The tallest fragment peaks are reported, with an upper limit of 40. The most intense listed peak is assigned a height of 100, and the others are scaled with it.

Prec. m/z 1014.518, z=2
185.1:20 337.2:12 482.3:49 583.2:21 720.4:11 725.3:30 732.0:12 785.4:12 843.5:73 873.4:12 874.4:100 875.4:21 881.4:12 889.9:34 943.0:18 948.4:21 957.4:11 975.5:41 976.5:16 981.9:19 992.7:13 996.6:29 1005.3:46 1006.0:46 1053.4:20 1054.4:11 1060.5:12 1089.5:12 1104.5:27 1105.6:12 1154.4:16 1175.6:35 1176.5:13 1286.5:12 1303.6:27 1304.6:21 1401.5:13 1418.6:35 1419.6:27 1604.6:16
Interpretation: K[+8.0142]LSSWDQAETPGHTPSLR[+10.0083], confident, 99%
From protein: Splicing factor 3B subunit 1 (SF3B1, O75533)
Position in protein: 214-231
Order not shown by the fragments: K1-L2, P11-G12, P15-L17
Fragment annotation: 874.4 is y_8 | 482.3 is y_4 | 1005.3 is prec-H2O^2+ | 975.5 is y_9 | 1175.6 is y_11 | 1418.6 is y_13 | 889.9 is y_16^2+ | 725.3 is b_6 | 1303.6 is y_12 | 1104.5 is y_10 | 1419.6 is y_13 isotope | 1304.6 is y_12 isotope | 583.2 is y_5 | 875.4 is y_8 isotope | 1053.4 is b_9 | 185.1 is y_1 | 1604.6 is y_14 | 976.5 is y_9 isotope | 1154.4 is b_10 | 1176.5 is y_11 isotope | 1105.6 is y_10 isotope | 1286.5 is y_12-NH3 | 337.2 is b_3 | 1054.4 is b_9 isotope | 957.4 is y_9-H2O | 720.4 is y_6

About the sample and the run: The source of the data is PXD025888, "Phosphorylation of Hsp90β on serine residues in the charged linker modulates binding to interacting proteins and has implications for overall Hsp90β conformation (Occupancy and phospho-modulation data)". Organism of origin: Homo sapiens. What were the spectra measured on? Orbitrap Fusion. MS2 resolution: low (0.5 m/z tolerance).